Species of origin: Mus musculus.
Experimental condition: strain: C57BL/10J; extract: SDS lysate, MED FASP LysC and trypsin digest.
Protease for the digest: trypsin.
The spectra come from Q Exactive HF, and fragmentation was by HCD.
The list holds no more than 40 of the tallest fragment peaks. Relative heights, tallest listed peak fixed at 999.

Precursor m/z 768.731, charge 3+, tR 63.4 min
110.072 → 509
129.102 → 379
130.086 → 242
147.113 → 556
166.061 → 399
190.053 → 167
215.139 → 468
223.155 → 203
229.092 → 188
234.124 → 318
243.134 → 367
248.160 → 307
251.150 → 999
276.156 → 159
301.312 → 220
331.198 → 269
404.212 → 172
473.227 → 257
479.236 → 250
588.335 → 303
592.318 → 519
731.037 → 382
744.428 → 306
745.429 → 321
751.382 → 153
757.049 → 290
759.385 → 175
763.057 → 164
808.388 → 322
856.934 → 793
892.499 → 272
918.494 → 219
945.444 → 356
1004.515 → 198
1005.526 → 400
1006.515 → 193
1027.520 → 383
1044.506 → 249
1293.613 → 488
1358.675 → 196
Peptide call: LHGGNLPGSLSGGIVHNSMEVTK
Chance of being right: 0.90
Lower-ranked matches: none found
PTMs: none | Calculated mass: 2303.1692 Da | Matched intensity: 55% | Source protein: Rap1 GTPase-activating protein 2 (Rap1gap2, Q5SVL6) | Residues: 499-521 | Order not shown by the fragments: G3-N5, P7-L10, S11-I14, N17-V21
Annotation:
110.072 → 509 [imm(H)]
129.102 → 379 [y1-H2O]
130.086 → 242 [y1-NH3]
147.113 → 556 [y1]
166.061 → 399 [none]
190.053 → 167 [none]
215.139 → 468 [none]
223.155 → 203 [a2]
229.092 → 188 [internal GGN]
234.124 → 318 [none]
243.134 → 367 [none]
248.160 → 307 [y2]
251.150 → 999 [b2]
276.156 → 159 [none]
301.312 → 220 [none]
331.198 → 269 [none]
404.212 → 172 [none]
473.227 → 257 [y8(2+)]
479.236 → 250 [b5]
588.335 → 303 [none]
592.318 → 519 [b6]
731.037 → 382 [y22(3+)]
744.428 → 306 [none]
745.429 → 321 [none]
751.382 → 153 [none]
757.049 → 290 [none]
759.385 → 175 [none]
763.057 → 164 [prec-NH3(3+)]
808.388 → 322 [y7]
856.934 → 793 [y17(2+)]
892.499 → 272 [none]
918.494 → 219 [none]
945.444 → 356 [y8]
1004.515 → 198 [none]
1005.526 → 400 [none]
1006.515 → 193 [none]
1027.520 → 383 [y21(2+)]
1044.506 → 249 [y9]
1293.613 → 488 [none]
1358.675 → 196 [y13]
Likely interfering peptide: IEDGNDFGVAIQEK, 2+, precursor 767.87. Ions: b2 243.134, y2 276.156, y3 404.212, y5 588.335, y7 744.428, y9 1006.515